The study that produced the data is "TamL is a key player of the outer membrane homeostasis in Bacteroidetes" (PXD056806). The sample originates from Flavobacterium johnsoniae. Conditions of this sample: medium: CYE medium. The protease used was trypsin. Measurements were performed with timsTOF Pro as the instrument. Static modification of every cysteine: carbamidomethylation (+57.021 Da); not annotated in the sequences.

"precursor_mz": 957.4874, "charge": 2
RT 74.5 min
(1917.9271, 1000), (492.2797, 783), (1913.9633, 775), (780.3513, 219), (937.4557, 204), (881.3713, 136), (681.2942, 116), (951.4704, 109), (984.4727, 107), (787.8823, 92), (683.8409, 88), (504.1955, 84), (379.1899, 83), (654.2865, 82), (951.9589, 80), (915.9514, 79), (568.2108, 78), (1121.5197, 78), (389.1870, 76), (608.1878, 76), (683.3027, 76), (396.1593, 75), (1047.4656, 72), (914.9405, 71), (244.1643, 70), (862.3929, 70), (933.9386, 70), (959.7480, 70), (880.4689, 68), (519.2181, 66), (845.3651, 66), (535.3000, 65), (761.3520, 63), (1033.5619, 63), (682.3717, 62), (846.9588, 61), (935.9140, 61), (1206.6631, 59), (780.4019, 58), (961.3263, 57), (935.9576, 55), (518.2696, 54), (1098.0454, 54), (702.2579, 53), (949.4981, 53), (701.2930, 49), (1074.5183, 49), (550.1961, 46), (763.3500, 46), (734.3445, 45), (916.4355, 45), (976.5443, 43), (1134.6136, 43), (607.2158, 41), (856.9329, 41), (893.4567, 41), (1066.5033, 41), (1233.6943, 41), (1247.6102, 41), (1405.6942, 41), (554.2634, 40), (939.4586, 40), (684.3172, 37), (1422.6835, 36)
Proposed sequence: TGFDM(ox)IVTGSGQVIPFTK
Chance of being right: 0.90
Modifications: oxidation on M5 | Bonds covered: 6 of 17 | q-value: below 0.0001 | Source protein: Aminopeptidase N-like protein peptidase family M1 (Fjoh_3437, A5FEB2) | Protein positions: 738-755 | Species: Flavobacterium johnsoniae | Neutral mass: 1912.960 Da
Peak annotations:
(1917.9271, 1000) <unassigned>, (492.2797, 783) <y4>, (1913.9633, 775) <prec>, (780.3513, 219) <b7>, (937.4557, 204) <unassigned>, (881.3713, 136) <unassigned>, (681.2942, 116) <b6>, (951.4704, 109) <unassigned>, (984.4727, 107) <unassigned>, (787.8823, 92) <unassigned>, (683.8409, 88) <unassigned>, (504.1955, 84) <unassigned>, (379.1899, 83) <unassigned>, (654.2865, 82) <unassigned>, (951.9589, 80) <unassigned>, (915.9514, 79) <unassigned>, (568.2108, 78) <b5>, (1121.5197, 78) <unassigned>, (389.1870, 76) <unassigned>, (608.1878, 76) <unassigned>, (683.3027, 76) <unassigned>, (396.1593, 75) <unassigned>, (1047.4656, 72) <unassigned>, (914.9405, 71) <unassigned>, (244.1643, 70) <unassigned>, (862.3929, 70) <unassigned>, (933.9386, 70) <unassigned>, (959.7480, 70) <unassigned>, (880.4689, 68) <unassigned>, (519.2181, 66) <unassigned>, (845.3651, 66) <unassigned>, (535.3000, 65) <unassigned>, (761.3520, 63) <unassigned>, (1033.5619, 63) <y10>, (682.3717, 62) <unassigned>, (846.9588, 61) <unassigned>, (935.9140, 61) <unassigned>, (1206.6631, 59) <unassigned>, (780.4019, 58) <unassigned>, (961.3263, 57) <unassigned>, (935.9576, 55) <unassigned>, (518.2696, 54) <unassigned>, (1098.0454, 54) <unassigned>, (702.2579, 53) <unassigned>, (949.4981, 53) <unassigned>, (701.2930, 49) <unassigned>, (1074.5183, 49) <unassigned>, (550.1961, 46) <b5-H2O>, (763.3500, 46) <unassigned>, (734.3445, 45) <unassigned>, (916.4355, 45) <unassigned>, (976.5443, 43) <y9>, (1134.6136, 43) <y11>, (607.2158, 41) <unassigned>, (856.9329, 41) <unassigned>, (893.4567, 41) <unassigned>, (1066.5033, 41) <unassigned>, (1233.6943, 41) <y12>, (1247.6102, 41) <unassigned>, (1405.6942, 41) <b14-NH3>, (554.2634, 40) <unassigned>, (939.4586, 40) <unassigned>, (684.3172, 37) <unassigned>, (1422.6835, 36) <b14>